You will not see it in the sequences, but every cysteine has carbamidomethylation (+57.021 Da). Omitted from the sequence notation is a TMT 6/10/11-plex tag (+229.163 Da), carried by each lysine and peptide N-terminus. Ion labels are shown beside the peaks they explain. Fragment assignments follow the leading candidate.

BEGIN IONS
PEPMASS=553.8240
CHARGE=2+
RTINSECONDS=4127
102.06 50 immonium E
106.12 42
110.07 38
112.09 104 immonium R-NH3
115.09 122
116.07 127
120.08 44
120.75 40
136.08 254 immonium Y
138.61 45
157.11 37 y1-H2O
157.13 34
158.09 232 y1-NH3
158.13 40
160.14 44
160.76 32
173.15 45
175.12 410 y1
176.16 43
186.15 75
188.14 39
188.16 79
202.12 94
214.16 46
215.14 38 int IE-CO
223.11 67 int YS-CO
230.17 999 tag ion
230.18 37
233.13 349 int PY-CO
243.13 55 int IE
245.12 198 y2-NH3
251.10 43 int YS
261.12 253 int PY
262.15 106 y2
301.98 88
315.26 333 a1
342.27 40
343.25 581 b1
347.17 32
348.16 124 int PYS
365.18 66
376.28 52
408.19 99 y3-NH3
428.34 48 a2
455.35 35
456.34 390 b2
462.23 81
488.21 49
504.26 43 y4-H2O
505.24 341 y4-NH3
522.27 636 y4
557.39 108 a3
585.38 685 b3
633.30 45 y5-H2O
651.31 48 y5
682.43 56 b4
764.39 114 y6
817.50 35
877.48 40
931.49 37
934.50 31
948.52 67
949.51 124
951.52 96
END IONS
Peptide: IIEPYSR
Estimated confidence: confident
Chemical formula: C48[13C]4H84N11[15N]O14; Cleavages seen: 6 of 6; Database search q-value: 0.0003; Species: Drosophila melanogaster; Observed mass: 1105.633 Da; Order taken from the database: none

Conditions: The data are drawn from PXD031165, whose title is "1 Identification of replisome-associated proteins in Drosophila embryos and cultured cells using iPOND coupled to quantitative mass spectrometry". Source species: Drosophila melanogaster. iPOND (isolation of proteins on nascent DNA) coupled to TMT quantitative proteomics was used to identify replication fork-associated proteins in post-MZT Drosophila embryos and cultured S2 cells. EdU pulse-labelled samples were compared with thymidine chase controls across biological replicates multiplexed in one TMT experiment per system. Sample conditions: material: whole embryos; time: 3-5 h after egg laying (post-MZT); extract: iPOND streptavidin pull-down of EdU-labelled nascent chromatin; multiplexed conditions: EdU pulse and thymidine chase replicates. The digest was prepared with trypsin. Ions fragmented via HCD.